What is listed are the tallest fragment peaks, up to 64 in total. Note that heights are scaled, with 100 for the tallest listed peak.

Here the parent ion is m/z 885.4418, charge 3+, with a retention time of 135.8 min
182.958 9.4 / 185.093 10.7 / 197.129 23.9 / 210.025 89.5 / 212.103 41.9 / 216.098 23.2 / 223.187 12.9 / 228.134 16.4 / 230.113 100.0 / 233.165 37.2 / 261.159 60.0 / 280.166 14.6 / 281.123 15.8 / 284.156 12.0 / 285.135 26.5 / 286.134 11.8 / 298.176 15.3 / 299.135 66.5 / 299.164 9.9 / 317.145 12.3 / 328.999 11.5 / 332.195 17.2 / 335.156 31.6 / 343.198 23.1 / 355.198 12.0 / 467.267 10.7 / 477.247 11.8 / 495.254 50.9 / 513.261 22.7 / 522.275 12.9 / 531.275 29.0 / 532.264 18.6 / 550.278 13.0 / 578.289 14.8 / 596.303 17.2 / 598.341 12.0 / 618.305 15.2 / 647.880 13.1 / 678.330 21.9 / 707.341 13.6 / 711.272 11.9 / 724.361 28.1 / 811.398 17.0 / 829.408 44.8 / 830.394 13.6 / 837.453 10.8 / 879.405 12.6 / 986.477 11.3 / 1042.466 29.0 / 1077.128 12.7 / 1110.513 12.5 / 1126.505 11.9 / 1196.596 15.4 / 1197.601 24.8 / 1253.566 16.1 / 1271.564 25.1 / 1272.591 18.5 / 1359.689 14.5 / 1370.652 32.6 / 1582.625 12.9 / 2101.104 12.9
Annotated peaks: [(335.156, "y4"), (531.275, "y6"), (618.305, "y7"), (829.408, "y9"), (261.159, "b2"), (332.195, "b3"), (550.278, "b5"), (678.330, "b6"), (879.405, "b8"), (1042.466, "b9"), (1271.564, "b11"), (1370.652, "b12"), (216.098, "y3-H2O"), (317.145, "y4-H2O"), (513.261, "y6-H2O"), (811.398, "y9-H2O"), (532.264, "b5-H2O"), (1126.505, "b10-NH3"), (1253.566, "b11-H2O"), (233.165, "a2"), (522.275, "a5"), (212.103, "internal TGA-H2O"), (230.113, "internal TGA"), (280.166, "internal PVT-H2O"), (281.123, "internal PNS-H2O"), (298.176, "internal PVT"), (299.135, "internal PNS"), (343.198, "internal ITQ"), (355.198, "internal PVTG"), (495.254, "internal PNSPV"), (596.303, "internal PNSPVT")]
Peptide: FLASMQSNYTQVITQLPNSPVTGAS
Confidence: almost certain
Lower-ranked matches: none
Chemical formula: C116H184N30O39S | Backbone bonds with an ion: 12 of 24 | Species: Leishmania tarentolae

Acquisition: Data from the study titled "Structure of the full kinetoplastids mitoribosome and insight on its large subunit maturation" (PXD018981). Organisms in this study: Leishmania tarentolae and Trypanosoma cruzi cruzi. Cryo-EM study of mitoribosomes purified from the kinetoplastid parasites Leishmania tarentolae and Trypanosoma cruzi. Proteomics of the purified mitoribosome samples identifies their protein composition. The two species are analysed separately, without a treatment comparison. Proteolysis was carried out with trypsin. The instrument was Q Exactive.